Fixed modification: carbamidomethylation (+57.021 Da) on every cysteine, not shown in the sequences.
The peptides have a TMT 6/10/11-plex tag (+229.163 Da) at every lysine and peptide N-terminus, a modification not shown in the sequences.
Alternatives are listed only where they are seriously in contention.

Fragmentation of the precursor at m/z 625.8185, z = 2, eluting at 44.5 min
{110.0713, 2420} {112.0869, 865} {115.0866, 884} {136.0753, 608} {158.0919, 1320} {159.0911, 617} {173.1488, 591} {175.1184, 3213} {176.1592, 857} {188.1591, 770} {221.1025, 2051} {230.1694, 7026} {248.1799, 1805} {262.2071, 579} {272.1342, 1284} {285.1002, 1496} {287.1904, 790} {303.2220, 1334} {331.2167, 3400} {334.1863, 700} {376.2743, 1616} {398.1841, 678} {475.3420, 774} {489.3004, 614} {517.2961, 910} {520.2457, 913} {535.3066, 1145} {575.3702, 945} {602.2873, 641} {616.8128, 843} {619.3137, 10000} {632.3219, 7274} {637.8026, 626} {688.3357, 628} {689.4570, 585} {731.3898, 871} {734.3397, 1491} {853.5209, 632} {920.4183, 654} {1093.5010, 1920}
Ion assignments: y1 +R (175.1184); y5 (520.2457); y6 +V (619.3137); y7 +N(deam) (734.3397); y8 +W (920.4183); b1 +T (331.2167); b2 +W (517.2961); b3 +N(deam) (632.3219); b4 +V (731.3898); y1-NH3 (158.0919); y2-NH3 (272.1342); y6-NH3 (602.2873); a1 (303.2220); a2 (489.3004); parent-H2O(2+) (616.8128); imm(R-NH3) (112.0869); imm(W) (159.0911); cleaved tag (230.1694)
Top candidate: TWN(deam)VGSSNR
Match confidence: 0.99
Chemical formula: C50[13C]4H84N15[15N]O18
Monoisotopic mass: 1249.6254 Da
Precursor error: -2.4 ppm
Explained intensity: 65%
Bonds covered: 5 of 8
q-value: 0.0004
Source protein: Phosphatidylinositol 3-kinase regulatory subunit alpha (Pik3r1, P26450)
Protein positions: 623-631
Organism: Mus musculus
Observed mass: 1249.622 Da

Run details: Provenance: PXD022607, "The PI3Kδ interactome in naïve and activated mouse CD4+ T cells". Derived from Mus musculus. Experimental condition: material: CD4+ T cell blasts; extract: streptavidin affinity purification; mixed: p110δ-AviTag vs control pull-down, unstimulated vs TCR-stimulated. enzyme=trypsin. These are HCD spectra acquired on Q Exactive Plus.